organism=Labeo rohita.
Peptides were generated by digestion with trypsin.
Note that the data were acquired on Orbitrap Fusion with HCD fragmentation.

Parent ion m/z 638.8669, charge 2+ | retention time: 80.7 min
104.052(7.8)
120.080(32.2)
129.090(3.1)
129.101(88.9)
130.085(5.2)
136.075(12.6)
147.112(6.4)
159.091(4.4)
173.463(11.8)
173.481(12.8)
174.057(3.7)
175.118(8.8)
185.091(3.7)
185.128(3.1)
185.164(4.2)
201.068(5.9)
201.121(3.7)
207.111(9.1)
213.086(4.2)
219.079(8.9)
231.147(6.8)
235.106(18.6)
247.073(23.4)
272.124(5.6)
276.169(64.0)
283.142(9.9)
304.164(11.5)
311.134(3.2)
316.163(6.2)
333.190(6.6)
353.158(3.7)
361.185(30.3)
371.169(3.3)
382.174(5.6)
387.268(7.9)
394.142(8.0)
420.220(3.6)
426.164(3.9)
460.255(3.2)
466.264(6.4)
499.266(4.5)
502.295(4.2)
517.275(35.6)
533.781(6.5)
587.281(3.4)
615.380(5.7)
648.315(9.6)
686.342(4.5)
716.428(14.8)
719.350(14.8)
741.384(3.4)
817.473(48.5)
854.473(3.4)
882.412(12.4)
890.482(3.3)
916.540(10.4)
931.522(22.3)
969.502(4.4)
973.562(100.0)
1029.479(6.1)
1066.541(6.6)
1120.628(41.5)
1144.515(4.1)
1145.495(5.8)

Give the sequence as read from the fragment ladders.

Precursor m/z 638.8669 at 2+ works out to 1275.719 Da neutral mass.

y-ion series, C-terminus onward, starting at 19.018 (water plus a proton):
y1 175.118: +156.100 = R
y3 387.268: +212.150 = a gap that may be L/I + V (this step gives no order)
y4 502.295: +115.027 = D
y5 615.380: +113.085 = L/I
y6 716.428: +101.048 = T
y7 817.473: +101.045 = T
y8 916.540: +99.067 = V
y9 973.562: +57.022 = G
y10 1120.628: +147.066 = F
Delta (MH+ - last y): 156.10 = V with the terminal +57.02

Series: b; read from: N-terminus; start: a proton (1.007):
b2 304.164: +303.157 = a gap that may be F + R (this step gives no order)
b3 361.185: +57.021 = G
b4 460.255: +99.070 = V

Putting the steps together: (+57.02)-VFGVTTLD<gap 212.150>R. This is not a full sequence. I and L are not distinguished.

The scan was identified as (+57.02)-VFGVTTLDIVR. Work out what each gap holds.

212.150: IV, 212.152 by calculation
Peptide mass: 1275.719 Da (calculated).

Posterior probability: 0.85
Assignments:
- y1, 175.118
- y3, 387.268
- y4, 502.295
- y5, 615.380
- y6, 716.428
- y7, 817.473
- y8, 916.540
- y9, 973.562
- y10, 1120.628
- b2, 304.164
- b3, 361.185
- b4, 460.255
- a1, 129.101
- a2, 276.169
- a3, 333.190
- internal VT, 201.121
- immonium F, 120.080